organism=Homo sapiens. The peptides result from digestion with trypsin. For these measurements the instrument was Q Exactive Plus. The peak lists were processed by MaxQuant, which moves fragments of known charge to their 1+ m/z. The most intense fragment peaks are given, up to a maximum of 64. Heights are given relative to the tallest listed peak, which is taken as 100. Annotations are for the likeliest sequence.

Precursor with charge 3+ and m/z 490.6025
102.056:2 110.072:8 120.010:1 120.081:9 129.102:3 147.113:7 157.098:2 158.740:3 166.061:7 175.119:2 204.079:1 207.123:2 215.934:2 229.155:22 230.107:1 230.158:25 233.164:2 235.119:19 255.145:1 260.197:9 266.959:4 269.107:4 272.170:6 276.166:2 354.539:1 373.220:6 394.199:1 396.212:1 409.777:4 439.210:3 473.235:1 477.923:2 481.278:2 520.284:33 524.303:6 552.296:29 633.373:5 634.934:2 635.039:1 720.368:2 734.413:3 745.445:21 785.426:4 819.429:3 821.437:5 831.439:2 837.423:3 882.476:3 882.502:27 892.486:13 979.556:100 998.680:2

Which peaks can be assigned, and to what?
y(4) = 520.284 | b(5) = 552.296 | Imm-F = 120.081 | Imm-H = 110.072 | y(3) = 373.220 | y(2) = 272.170 | y(7) = 821.437 | y(5) = 633.373 | b(2) = 269.107 | y(6) = 734.413 | b(4) = 439.210 | b(8)-18 = 819.429 | b(8) = 837.423 | y(1) = 175.119 | y(2)-17 = 255.145

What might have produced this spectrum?
- HMLGLPSTLFTPR (confident)